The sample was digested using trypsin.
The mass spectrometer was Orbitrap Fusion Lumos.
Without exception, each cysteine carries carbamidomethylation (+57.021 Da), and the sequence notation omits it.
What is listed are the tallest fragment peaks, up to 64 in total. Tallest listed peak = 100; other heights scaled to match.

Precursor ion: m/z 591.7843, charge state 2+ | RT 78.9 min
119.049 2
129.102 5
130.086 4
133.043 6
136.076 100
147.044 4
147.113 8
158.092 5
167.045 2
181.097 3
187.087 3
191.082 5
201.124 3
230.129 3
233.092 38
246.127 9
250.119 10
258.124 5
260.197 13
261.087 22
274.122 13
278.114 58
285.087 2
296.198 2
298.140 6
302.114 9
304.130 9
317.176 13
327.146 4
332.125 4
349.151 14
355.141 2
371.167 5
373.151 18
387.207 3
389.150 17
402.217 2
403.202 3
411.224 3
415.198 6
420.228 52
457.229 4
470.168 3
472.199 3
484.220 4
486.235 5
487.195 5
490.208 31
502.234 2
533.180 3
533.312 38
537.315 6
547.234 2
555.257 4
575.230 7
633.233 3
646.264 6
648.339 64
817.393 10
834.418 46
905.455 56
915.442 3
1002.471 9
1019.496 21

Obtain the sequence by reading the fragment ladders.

Precursor record: m/z 591.7843 | charge 2+ | neutral mass 1181.554 Da.

Beginning at water plus a proton (19.018), read the y ions from the C-terminus:
y1 147.113: +128.095 = K
y2 260.197: +113.084 = L/I
y3 420.228: +160.031 = C(+57.02)
y4 533.312: +113.084 = L/I
y5 648.339: +115.027 = D
y6 834.418: +186.079 = W
y7 905.455: +71.037 = A
y8 1019.496: +114.041 = N
Intact peptide (MH+) less the final y ion: 163.07 = Y

b ions read from the N-terminal end; the starting point is a proton (1.007):
b2 278.114: +277.107 = tentatively N + Y, order unknown
b3 349.151: +71.037 = A

The assignment is YNAWDICLK, and calculation gives its mass as 1181.554 Da. Note that the steps do not separate L from I.

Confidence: near certain
Assigned peaks: y1 147.113 | y2 260.197 | y3 420.228 | y4 533.312 | y5 648.339 | y6 834.418 | y7 905.455 | y8 1019.496 | b2 278.114 | b3 349.151 | y1-H2O 129.102 | y1-NH3 130.086 | y3-H2O 402.217 | y3-NH3 403.202 | y6-NH3 817.393 | y8-NH3 1002.471 | b2-NH3 261.087 | b3-NH3 332.125 | b5-NH3 633.233 | a2 250.119 | internal-AW-CO 230.129 | internal-IC-CO 246.127 | internal-AW 258.124 | internal-IC 274.122 | internal-WD 302.114 | internal-AWD 373.151 | internal-ICL 387.207 | internal-DIC 389.150 | internal-WDI 415.198 | internal-AWDI 486.235 | internal-NAWD 487.195 | internal-DICL 502.234 | internal-WDIC 575.230 | Imm-C(cam) 133.043 | Imm-Y 136.076